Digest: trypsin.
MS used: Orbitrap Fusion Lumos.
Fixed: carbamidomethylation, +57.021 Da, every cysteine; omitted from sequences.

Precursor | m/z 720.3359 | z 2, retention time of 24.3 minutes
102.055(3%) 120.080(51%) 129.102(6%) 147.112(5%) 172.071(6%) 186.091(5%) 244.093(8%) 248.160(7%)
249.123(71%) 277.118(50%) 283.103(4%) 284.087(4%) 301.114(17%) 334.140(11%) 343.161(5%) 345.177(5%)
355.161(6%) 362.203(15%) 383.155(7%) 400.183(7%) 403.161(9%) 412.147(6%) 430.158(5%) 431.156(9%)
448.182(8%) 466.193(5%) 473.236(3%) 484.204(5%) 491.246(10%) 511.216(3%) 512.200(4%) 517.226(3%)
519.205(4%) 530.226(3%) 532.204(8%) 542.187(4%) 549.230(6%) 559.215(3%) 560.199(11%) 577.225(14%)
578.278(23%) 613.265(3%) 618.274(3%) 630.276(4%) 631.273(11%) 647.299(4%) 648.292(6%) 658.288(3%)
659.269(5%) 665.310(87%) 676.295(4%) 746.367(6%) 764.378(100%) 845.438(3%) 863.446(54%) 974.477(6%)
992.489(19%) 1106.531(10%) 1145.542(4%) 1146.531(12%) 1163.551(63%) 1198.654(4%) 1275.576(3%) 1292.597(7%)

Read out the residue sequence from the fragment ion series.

Precursor neutral mass is 1438.657 Da (m/z 720.3359, charge state 2+).

y ladder, read from the C-terminal end, beginning with water plus a proton (19.018):
y1 147.112: +128.094 = K
y2 248.160: +101.048 = T
y3 362.203: +114.043 = N
y4 491.246: +129.043 = E
y5 578.278: +87.032 = S
y6 665.310: +87.032 = S
y7 764.378: +99.068 = V
y8 863.446: +99.068 = V
y9 992.489: +129.043 = E
y10 1106.531: +114.042 = N
y11 1163.551: +57.020 = G
y12 1292.597: +129.046 = E
The last y ion falls 147.07 short of MH+, which corresponds to F

b fragments, read from the N-terminus, starting with one proton (1.007):
b2 277.118: +276.111 = possibly E + F
b3 334.140: +57.022 = G
b4 448.182: +114.042 = N
b5 577.225: +129.043 = E
b6 676.295: +99.070 = V

It matches FEGNEVVSSENTK, which is 1438.658 Da by calculation.

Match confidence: firm, 99%
Peak annotations:
* 147.112 = y1
* 248.160 = y2
* 362.203 = y3
* 491.246 = y4
* 578.278 = y5
* 665.310 = y6
* 764.378 = y7
* 863.446 = y8
* 992.489 = y9
* 1106.531 = y10
* 1163.551 = y11
* 1292.597 = y12
* 277.118 = b2
* 334.140 = b3
* 448.182 = b4
* 577.225 = b5
* 676.295 = b6
* 129.102 = y1-H2O
* 345.177 = y3-NH3
* 473.236 = y4-H2O
* 647.299 = y6-H2O
* 746.367 = y7-H2O
* 845.438 = y8-H2O
* 974.477 = y9-H2O
* 1145.542 = y11-H2O
* 1146.531 = y11-NH3
* 1275.576 = y12-NH3
* 431.156 = b4-NH3
* 559.215 = b5-H2O
* 560.199 = b5-NH3
* 658.288 = b6-H2O
* 659.269 = b6-NH3
* 249.123 = a2
* 549.230 = a5
* 172.071 = internal GN
* 244.093 = internal NE
* 283.103 = internal EGN-H2O
* 301.114 = internal EGN
* 343.161 = internal NEV
* 400.183 = internal GNEV
* 430.158 = internal EGNE
* 102.055 = Imm-E
* 120.080 = Imm-F